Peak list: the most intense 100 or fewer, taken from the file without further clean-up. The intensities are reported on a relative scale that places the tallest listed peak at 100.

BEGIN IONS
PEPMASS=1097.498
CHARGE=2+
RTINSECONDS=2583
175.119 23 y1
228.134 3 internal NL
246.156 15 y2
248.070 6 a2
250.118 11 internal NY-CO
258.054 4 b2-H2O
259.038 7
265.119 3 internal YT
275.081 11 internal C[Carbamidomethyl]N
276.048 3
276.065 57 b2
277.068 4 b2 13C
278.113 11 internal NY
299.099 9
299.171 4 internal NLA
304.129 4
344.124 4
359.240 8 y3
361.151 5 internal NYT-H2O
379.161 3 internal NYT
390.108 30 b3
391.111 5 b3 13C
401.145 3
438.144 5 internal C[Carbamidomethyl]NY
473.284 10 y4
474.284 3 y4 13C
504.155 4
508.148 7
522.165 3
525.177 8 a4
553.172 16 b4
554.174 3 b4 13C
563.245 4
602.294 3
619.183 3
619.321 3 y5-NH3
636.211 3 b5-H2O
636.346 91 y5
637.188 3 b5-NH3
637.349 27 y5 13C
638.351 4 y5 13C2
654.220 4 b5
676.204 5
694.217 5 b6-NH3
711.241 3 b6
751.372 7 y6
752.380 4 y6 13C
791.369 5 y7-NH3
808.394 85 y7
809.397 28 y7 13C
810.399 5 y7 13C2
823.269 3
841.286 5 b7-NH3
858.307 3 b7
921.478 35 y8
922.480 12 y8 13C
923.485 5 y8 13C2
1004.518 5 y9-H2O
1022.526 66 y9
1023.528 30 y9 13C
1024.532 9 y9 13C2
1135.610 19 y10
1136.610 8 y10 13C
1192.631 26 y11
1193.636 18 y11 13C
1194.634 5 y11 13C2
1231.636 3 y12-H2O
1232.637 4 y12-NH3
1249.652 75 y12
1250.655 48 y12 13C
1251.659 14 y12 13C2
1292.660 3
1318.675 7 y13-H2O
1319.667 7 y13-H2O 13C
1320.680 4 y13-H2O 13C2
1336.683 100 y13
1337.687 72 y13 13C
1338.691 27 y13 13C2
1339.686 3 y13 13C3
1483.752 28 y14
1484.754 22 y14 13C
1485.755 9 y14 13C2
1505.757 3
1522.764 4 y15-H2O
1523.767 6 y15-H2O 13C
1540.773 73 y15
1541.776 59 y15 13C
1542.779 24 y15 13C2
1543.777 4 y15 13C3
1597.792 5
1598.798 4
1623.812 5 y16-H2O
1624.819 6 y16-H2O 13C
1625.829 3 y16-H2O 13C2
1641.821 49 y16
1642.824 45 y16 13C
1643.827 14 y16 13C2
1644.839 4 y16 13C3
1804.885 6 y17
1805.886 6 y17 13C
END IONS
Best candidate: DC[Carbamidomethyl]NYTGFSGGLTIGDYNLAR (confident)
Molecular formula: C94H140N26O33S
Explained intensity: 95%
Backbone bonds with an ion: 18 of 19
Observed mass: 2192.981 Da
Order not fixed by the main ion series: D1-C2

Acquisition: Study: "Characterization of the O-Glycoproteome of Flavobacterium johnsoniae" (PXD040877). The sample under study is from Flavobacterium johnsoniae UW101. Sample conditions: strain: UW101; extract: SDS-PAGE gel bands, trypsin digest. The digestion used trypsin. Instrument: Orbitrap Fusion Lumos.